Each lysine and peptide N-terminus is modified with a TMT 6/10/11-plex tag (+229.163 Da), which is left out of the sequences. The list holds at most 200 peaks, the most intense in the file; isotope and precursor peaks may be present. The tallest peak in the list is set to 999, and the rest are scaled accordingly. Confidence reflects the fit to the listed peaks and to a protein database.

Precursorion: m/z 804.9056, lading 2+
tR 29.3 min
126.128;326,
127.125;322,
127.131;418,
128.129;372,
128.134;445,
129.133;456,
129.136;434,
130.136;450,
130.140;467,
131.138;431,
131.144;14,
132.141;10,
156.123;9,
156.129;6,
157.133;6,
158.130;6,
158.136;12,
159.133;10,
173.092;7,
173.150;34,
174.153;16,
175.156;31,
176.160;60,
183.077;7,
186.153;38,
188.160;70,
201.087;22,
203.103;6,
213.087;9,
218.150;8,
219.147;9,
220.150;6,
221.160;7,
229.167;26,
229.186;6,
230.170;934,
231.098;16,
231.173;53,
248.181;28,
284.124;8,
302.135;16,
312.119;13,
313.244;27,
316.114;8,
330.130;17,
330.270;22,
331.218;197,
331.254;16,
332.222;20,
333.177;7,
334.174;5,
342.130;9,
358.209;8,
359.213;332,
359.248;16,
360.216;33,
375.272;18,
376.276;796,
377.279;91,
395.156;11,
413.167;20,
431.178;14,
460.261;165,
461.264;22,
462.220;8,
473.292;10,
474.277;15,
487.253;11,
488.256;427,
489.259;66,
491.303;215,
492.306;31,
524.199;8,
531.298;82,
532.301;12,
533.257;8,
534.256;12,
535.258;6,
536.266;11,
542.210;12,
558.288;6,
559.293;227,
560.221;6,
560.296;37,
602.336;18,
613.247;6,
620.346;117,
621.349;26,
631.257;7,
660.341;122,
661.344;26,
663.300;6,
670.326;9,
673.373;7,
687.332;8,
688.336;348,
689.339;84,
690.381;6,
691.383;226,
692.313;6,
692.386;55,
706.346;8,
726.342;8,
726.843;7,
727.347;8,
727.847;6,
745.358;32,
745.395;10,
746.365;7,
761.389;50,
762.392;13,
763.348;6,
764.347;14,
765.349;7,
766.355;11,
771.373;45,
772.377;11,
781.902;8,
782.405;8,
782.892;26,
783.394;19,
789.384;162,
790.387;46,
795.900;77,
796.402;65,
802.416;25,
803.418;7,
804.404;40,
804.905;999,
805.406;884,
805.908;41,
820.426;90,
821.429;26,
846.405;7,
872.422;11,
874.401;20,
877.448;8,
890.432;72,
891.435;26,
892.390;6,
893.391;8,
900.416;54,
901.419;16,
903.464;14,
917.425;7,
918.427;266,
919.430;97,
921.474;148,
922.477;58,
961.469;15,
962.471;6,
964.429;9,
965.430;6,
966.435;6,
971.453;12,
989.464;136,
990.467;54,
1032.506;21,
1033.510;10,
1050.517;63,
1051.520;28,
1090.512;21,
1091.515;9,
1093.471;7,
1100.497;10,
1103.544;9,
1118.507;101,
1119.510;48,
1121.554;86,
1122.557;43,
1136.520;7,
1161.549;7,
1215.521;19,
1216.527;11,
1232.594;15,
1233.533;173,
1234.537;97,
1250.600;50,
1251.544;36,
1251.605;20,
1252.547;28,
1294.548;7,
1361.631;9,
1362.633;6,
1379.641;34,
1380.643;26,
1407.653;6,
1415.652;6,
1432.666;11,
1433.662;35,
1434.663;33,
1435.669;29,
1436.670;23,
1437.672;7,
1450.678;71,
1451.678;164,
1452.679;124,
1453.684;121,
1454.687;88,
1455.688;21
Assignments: y1 +K at 376.28, y2 +D at 491.30, y3 +E at 620.35, y4 +A at 691.38, y5 +E at 820.43, y6 +T at 921.47, y7 +E at 1050.52, y8 +A at 1121.55, y9 +E at 1250.60, b1 +E at 359.21, b2 +E at 488.26, b3 +A at 559.29, b4 +E at 688.34, b5 +T at 789.38, b6 +E at 918.43, b7 +A at 989.46, b8 +E at 1118.51, b9 +D at 1233.53, y1-17 at 359.25, y2-18 at 473.29, y2-17 at 474.28, y3-18 at 602.34, y4-18 at 673.37, y5-18 at 802.42, y6-18 at 903.46, y7-18 at 1032.51, y8-18 at 1103.54, y9-18 at 1232.59, b4-18 at 670.33, b5-18 at 771.37, b6-18 at 900.42, b7-18 at 971.45, b8-18 at 1100.50, b9-18 at 1215.52, a1 at 331.22, a2 at 460.26, a3 at 531.30, a4 at 660.34, a5 at 761.39, a6 at 890.43, a7 at 961.47, a8 at 1090.51, p-18^2+ at 795.90, p^2+ at 804.91, int. EA-28 at 173.09, int. EA-18 at 183.08, int. EA at 201.09, int. ET-28 at 203.10, int. ET-18 at 213.09, int. ET at 231.10, int. AET-18 at 284.12, int. AET at 302.14, int. EAE-18 at 312.12, int. AED at 316.11, int. EAE at 330.13, int. EAET at 431.18, cleaved tag at 230.17, reporter ion at 126.13, reporter ion at 127.13, reporter ion at 127.13, reporter ion at 128.13, reporter ion at 128.13, reporter ion at 129.13, reporter ion at 129.14, reporter ion at 130.14, reporter ion at 130.14, reporter ion at 131.14, reporter ion at 131.14, reporter ion isotope at 132.14, cleaved tag isotope at 231.17, a1 isotope at 332.22, b1 isotope at 360.22, y1 isotope at 377.28, a2 isotope at 461.26, b2 isotope at 489.26, y2 isotope at 492.31, a3 isotope at 532.30, b3 isotope at 560.30, y3 isotope at 621.35, a4 isotope at 661.34, b4 isotope at 689.34, y4 isotope at 692.39, a5 isotope at 762.39, b5-18 isotope at 772.38, b5 isotope at 790.39, p-18^2+ isotope at 796.40, y5-18 isotope at 803.42, p^2+ isotope at 805.41, p^2+ 2nd isotope at 805.91, y5 isotope at 821.43, a6 isotope at 891.44, b6-18 isotope at 901.42, b6 isotope at 919.43, y6 isotope at 922.48, a7 isotope at 962.47, b7 isotope at 990.47, y7-18 isotope at 1033.51, y7 isotope at 1051.52, a8 isotope at 1091.52, b8 isotope at 1119.51, y8 isotope at 1122.56, b9-18 isotope at 1216.53, b9 isotope at 1234.54, y9 isotope at 1251.61
Top candidate: EEAETEAEDK
Match confidence: 0.99
Molecular formula: C61[13C]8H111N13[15N]2O28; Precursor error: +2.1 ppm; Share of listed intensity explained: 88%; Cleavages seen: 9 of 9; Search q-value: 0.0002; Source protein: SH3 domain-binding glutamic acid-rich protein homolog (Sh3beta, Q9NFP5); Position in protein: 128-137; Measured neutral mass: 1607.797 Da; Residues whose order the peaks leave open: none

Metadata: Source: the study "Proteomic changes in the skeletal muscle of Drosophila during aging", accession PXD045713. Biological source: Drosophila melanogaster. Conditions of this sample: run type: fraction series; strain: w1118; material: thorax (skeletal muscle), male; mixed conditions: age 1 week and 8 weeks; fraction: 8. The proteins were cleaved with trypsin. For these measurements the instrument was Orbitrap Fusion and fragmentation was done by HCD.